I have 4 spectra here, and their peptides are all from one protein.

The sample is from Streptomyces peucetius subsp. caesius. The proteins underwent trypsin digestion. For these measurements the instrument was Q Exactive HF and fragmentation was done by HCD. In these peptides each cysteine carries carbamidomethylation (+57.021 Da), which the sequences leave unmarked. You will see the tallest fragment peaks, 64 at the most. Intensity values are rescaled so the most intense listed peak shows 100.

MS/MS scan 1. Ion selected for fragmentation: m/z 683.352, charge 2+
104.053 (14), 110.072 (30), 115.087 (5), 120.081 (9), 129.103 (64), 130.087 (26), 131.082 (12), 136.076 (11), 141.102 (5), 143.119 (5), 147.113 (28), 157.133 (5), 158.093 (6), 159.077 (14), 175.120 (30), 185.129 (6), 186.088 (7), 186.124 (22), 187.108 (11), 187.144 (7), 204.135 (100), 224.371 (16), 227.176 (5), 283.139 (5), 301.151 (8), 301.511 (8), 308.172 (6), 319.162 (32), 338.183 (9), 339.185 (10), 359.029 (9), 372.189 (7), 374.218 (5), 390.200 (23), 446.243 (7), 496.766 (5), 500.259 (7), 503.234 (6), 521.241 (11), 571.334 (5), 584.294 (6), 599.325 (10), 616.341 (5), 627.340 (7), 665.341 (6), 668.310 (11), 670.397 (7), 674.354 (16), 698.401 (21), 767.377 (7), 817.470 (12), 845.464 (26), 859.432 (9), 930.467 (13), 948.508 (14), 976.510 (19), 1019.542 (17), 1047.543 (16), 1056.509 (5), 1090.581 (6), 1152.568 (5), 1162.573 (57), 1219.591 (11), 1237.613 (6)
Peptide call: SAANRVVFMADGK
Chance of being right: 0.99
Could also be: none
Marked peaks:
* 147.11 = y1
* 204.14 = y2
* 319.16 = y3
* 390.20 = y4
* 521.24 = y5
* 668.31 = y6
* 767.38 = y7
* 159.08 = b2
* 500.26 = b5
* 599.33 = b6
* 698.40 = b7
* 845.46 = b8
* 976.51 = b9
* 1047.54 = b10
* 1162.57 = b11
* 1219.59 = b12
* 129.10 = y1-H2O
* 130.09 = y1-NH3
* 186.12 = y2-H2O
* 187.11 = y2-NH3
* 301.15 = y3-H2O
* 372.19 = y4-H2O
* 503.23 = y5-H2O
* 131.08 = a2
* 571.33 = a6
* 670.40 = a7
* 817.47 = a8
* 948.51 = a9
* 1019.54 = a10
* 158.09 = internal AN-CO
* 186.09 = internal AN
* 104.05 = imm. M
* 120.08 = imm. F

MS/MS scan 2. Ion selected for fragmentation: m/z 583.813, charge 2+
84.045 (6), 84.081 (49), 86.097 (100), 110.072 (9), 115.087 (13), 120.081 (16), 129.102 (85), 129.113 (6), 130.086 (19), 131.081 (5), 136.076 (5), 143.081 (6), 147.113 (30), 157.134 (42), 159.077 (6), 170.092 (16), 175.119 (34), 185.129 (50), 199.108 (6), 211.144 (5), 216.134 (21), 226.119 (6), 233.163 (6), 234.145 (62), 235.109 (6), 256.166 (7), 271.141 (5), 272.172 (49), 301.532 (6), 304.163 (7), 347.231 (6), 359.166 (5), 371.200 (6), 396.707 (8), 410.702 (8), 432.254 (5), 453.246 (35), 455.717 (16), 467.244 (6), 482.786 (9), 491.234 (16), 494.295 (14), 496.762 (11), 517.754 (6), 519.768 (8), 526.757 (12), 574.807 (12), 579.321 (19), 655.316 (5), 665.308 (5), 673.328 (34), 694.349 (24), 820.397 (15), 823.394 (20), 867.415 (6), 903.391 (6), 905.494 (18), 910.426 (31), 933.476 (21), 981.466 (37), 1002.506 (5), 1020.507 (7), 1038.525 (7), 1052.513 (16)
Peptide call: SDRAKDFLSK
Chance of being right: 0.99
Could also be: none
Marked peaks:
* 147.11 = y1
* 234.15 = y2
* 347.23 = y3
* 494.30 = y4
* 482.79 = y8 2+
* 359.17 = b3
* 673.33 = b6
* 820.40 = b7
* 410.70 = b7 2+
* 933.48 = b8
* 467.24 = b8 2+
* 1020.51 = b9
* 129.10 = y1-H2O
* 130.09 = y1-NH3
* 216.13 = y2-H2O
* 271.14 = b5-NH3 2+
* 655.32 = b6-H2O
* 1002.51 = b9-H2O
* 574.81 = precursor-H2O 2+
* 84.08 = imm. K-NH3
* 86.10 = imm. L/I
* 120.08 = imm. F
* 129.11 = imm. R

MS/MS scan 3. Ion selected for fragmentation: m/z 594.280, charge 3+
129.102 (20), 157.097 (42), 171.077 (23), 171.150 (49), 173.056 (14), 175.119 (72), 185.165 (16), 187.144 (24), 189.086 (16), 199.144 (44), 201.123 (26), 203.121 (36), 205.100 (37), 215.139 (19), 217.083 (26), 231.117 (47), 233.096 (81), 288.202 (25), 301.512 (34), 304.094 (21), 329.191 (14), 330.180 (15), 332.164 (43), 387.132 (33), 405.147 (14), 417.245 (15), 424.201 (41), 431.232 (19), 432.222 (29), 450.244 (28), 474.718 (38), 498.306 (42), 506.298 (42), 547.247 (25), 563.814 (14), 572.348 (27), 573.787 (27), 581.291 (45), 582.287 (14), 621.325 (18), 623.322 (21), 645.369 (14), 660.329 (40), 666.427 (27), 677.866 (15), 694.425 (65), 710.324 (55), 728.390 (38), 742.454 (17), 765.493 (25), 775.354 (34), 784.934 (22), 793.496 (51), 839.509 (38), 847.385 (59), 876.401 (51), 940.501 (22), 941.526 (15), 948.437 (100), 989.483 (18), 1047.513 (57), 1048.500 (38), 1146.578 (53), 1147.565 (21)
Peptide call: DGMTMVVVTHEMGFAR
Chance of being right: 0.99
Could also be: none
Marked peaks:
* 175.12 = y1
* 450.24 = y4
* 581.29 = y5
* 710.32 = y6
* 847.39 = y7
* 424.20 = y7 2+
* 948.44 = y8
* 474.72 = y8 2+
* 1047.51 = y9
* 1146.58 = y10
* 573.79 = y10 2+
* 623.32 = y11 2+
* 173.06 = b2
* 304.09 = b3
* 405.15 = b4
* 387.13 = b4-H2O
* 332.16 = internal TMV
* 431.23 = internal TMVV

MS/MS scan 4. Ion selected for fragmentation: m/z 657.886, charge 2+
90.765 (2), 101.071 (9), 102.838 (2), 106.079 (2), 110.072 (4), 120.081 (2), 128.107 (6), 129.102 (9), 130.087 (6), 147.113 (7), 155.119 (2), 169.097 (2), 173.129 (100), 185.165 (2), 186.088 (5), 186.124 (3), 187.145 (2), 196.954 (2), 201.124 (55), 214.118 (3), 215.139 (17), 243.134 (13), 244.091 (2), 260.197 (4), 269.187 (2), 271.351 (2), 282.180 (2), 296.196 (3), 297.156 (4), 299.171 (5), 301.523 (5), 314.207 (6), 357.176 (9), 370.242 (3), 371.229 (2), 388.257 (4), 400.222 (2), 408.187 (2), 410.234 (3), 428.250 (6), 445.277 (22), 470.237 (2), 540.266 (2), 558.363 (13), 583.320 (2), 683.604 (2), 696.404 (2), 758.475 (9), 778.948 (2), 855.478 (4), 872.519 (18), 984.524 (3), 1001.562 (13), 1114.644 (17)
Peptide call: TVLENVTLGQIK
Chance of being right: 0.99
Could also be: none
Marked peaks:
* 147.11 = y1
* 260.20 = y2
* 388.26 = y3
* 445.28 = y4
* 558.36 = y5
* 758.48 = y7
* 872.52 = y8
* 1001.56 = y9
* 1114.64 = y10
* 201.12 = b2
* 314.21 = b3
* 129.10 = y1-H2O
* 130.09 = y1-NH3
* 370.24 = y3-H2O
* 371.23 = y3-NH3
* 428.25 = y4-NH3
* 296.20 = b3-H2O
* 540.27 = b5-NH3
* 173.13 = a2
* 186.09 = internal GQ
* 186.12 = internal NV-CO
* 187.15 = internal TL-CO
* 214.12 = internal NV
* 215.14 = internal TL
* 243.13 = internal LE
* 244.09 = internal EN
* 299.17 = internal LGQ
* 357.18 = internal LEN
* 400.22 = internal TLGQ
* 101.07 = imm. Q

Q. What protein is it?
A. Amino acid ABC transporter ATP-binding protein (OGH68_27330, A0ABY6IF47).

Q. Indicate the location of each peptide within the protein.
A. TVLENVTLGQIK (111-122), DGMTMVVVTHEMGFAR (203-218), SAANRVVFMADGK (219-231), SDRAKDFLSK (247-256).

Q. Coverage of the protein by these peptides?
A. 20% (51 of 260 residues).